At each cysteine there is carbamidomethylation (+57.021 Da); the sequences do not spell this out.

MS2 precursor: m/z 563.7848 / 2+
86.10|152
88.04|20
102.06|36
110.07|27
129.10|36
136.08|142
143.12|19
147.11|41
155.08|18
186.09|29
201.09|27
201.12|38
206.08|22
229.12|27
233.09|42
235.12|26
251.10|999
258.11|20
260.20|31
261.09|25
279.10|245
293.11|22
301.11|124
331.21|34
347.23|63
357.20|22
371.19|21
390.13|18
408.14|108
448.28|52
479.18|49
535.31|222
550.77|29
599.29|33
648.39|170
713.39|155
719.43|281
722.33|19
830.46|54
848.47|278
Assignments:
m/z 147.11: y1 +K
m/z 260.20: y2 +L
m/z 347.23: y3 +S
m/z 448.28: y4 +T
m/z 535.31: y5 +S
m/z 648.39: y6 +I
m/z 719.43: y7 +A
m/z 848.47: y8 +E
m/z 279.10: b2 +DY
m/z 408.14: b3 +E
m/z 479.18: b4 +A
m/z 129.10: y1-H2O
m/z 830.46: y8-H2O
m/z 261.09: b2-H2O
m/z 390.13: b3-H2O
m/z 88.04: a1
m/z 251.10: a2
m/z 201.09: int. EA
m/z 201.12: int. IS
m/z 293.11: int. YE
m/z 86.10: imm(L/I)
m/z 102.06: imm(E)
m/z 136.08: imm(Y)
Match: DYEAISTSLK
Est. probability: 99%
PTMs: none
Molecular formula: C49H79N11O19
Share of listed intensity explained: 82%
Bond coverage: 8 of 9
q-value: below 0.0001
Protein's organism: Photorhabdus laumondii
Order not shown by the fragments: D1-Y2

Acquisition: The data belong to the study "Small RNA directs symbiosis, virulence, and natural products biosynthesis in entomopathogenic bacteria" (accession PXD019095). Origin (species): Photorhabdus laumondii. Protease used: trypsin. Instrument: Q Exactive.